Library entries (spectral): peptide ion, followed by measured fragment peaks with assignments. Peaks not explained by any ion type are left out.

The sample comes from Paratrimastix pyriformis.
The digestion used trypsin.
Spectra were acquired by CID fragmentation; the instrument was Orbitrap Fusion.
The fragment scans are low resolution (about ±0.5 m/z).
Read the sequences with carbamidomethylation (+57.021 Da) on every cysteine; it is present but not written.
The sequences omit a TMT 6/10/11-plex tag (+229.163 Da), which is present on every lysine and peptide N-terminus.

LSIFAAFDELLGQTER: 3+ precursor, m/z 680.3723
304.16 (43) <y2>
405.18 (205) <y3>
416.78 (113) <b6++>
490.32 (120) <b7++>
533.21 (205) <y4>
543.38 (43) <b3>
572.27 (84) <y5-H2O>
590.31 (999) <y5>
591.17 (116) <y5 13C>
612.39 (407) <b9++>
662.42 (116) <a4>
668.82 (620) <b10++>
690.45 (45) <b4>
703.34 (197) <y6>
725.35 (990) <b11++>
753.74 (178) <b12++>
832.40 (235) <b6>
868.64 (127) <b14++>
924.19 (95) <b15-H2O++>
979.56 (61) <b7>
1223.77 (106) <b9>
Confidence in the match: 99%

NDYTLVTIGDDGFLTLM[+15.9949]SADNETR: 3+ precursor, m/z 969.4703
405.23 (80) <y3>
519.15 (185) <y4>
634.19 (284) <y5>
688.26 (87) <y6-NH3>
705.20 (153) <y6>
723.30 (120) <b4>
792.41 (416) <y7>
821.07 (295) <b13++>
836.49 (240) <b5>
837.51 (64) <b5 13C>
921.34 (79) <y8-H2O>
928.40 (169) <b15++>
935.55 (999) <b6>
936.64 (269) <b6 13C>
939.42 (333) <y8>
940.47 (174) <y8 13C>
1018.57 (61) <b7-H2O>
1035.52 (61) <y9-NH3>
1036.62 (221) <b7>
1037.52 (114) <b7 13C>
1052.49 (160) <y9>
1058.37 (138) <b17++>
1131.74 (117) <b8-H2O>
1136.52 (99) <y10-NH3>
1137.53 (66) <y10-NH3 13C>
1149.83 (517) <b8>
1150.87 (330) <b8 13C>
1153.66 (364) <y10>
1154.65 (230) <y10 13C>
1206.72 (60) <b9>
1266.74 (192) <y11>
1267.72 (143) <y11 13C>
1493.83 (63) <b12>
1640.96 (65) <b13>
Confidence in the match: 99%

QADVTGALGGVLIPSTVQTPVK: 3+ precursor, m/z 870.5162
376.26 (61) <y1>
550.38 (225) <b10++>
572.35 (303) <y3>
573.42 (86) <y3 13C>
593.55 (232) <y9++>
600.03 (507) <b11++>
656.56 (730) <b12++>
673.40 (131) <y4>
674.54 (31) <y4 13C>
713.12 (999) <b13++>
744.44 (33) <b5>
801.52 (181) <y5 or b6>
813.23 (30) <y14++>
896.33 (187) <b17-H2O++ or y16-H2O++>
1001.61 (22) <y7>
1019.91 (279) <b19++>
1099.69 (37) <b10>
1167.89 (94) <y9-H2O>
1168.82 (82) <y9-H2O 13C>
1185.83 (542) <y9>
1186.84 (396) <y9 13C>
1198.79 (45) <b11>
1199.77 (39) <b11 13C>
1311.87 (50) <b12>
1312.83 (29) <b12 13C>
1424.92 (206) <b13>
1425.94 (195) <b13 13C>
Confidence in the match: 99%

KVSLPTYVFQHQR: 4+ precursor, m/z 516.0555
175.14 (27) <y1>
303.24 (98) <y2>
358.40 (161) <y5++>
440.28 (271) <y3>
441.30 (33) <y3 13C>
443.96 (176) <b4++>
489.38 (70) <y7++>
534.00 (299) <b6-H2O++>
543.02 (576) <b6++>
568.27 (247) <y4>
569.29 (47) <y4 13C>
588.43 (40) <y9++>
615.27 (82) <b7-H2O++>
624.52 (999) <b7++>
629.91 (105) <b12+++>
636.03 (101) <y10-H2O++>
674.05 (682) <b8++>
715.34 (362) <y5>
716.36 (87) <y5 13C>
747.64 (146) <b9++>
814.36 (64) <y6>
815.38 (24) <y6 13C>
Confidence in the match: 99%

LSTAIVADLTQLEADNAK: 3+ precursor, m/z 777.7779
376.32 (591) <y1>
377.34 (169) <y1 13C>
447.34 (257) <y2>
557.53 (292) <b9++>
561.49 (277) <y3>
598.84 (356) <b10-H2O++>
607.87 (470) <b10++>
672.08 (136) <b11++>
676.25 (277) <y4>
715.51 (246) <b5>
716.37 (99) <b5 13C>
728.54 (999) <b12++>
730.41 (178) <y5-NH3>
747.24 (424) <y5>
748.44 (135) <y5 13C>
793.24 (273) <b13++>
876.47 (251) <y6>
885.53 (120) <b7>
978.47 (812) <b17++>
989.57 (120) <y7>
990.53 (84) <y7 13C>
1000.72 (218) <b8>
Confidence in the match: 99%

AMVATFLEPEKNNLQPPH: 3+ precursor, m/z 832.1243
350.25 (170) <y3>
351.17 (35) <y3 13C>
701.89 (61) <y10++>
895.62 (35) <b12++>
963.55 (23) <b7>
1008.99 (99) <b14++>
1073.28 (999) <b15++>
1092.66 (116) <b8>
Confidence in the match: 99%